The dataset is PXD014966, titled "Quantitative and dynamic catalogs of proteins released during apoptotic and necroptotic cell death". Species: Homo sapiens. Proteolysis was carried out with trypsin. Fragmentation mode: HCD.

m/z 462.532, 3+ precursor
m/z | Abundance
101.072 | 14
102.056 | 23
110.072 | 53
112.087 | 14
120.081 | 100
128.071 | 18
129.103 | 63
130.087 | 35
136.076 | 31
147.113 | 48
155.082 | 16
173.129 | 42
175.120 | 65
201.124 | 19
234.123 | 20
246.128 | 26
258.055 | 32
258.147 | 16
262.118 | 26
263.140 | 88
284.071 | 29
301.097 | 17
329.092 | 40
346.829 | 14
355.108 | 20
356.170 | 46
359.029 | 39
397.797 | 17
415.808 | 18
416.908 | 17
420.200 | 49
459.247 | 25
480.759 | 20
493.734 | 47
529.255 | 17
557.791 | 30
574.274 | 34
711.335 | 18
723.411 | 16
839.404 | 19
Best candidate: C[+57.0215]N[-17.0265]AAFGAHDFHR
Confidence: fair, 75%
Also possible: none in contention
Observed mass: 1384.574 Da
Ions assigned: H immonium 110.072, R-NH3 immonium 112.087, F immonium 120.081, y1 175.120, b2 258.055, a3 301.097, b3 329.092, y5 2+ 356.170, y7 2+ 420.200, y3 459.247, y8 2+ 493.734, y9 2+ 529.255, y4 574.274, y5 711.335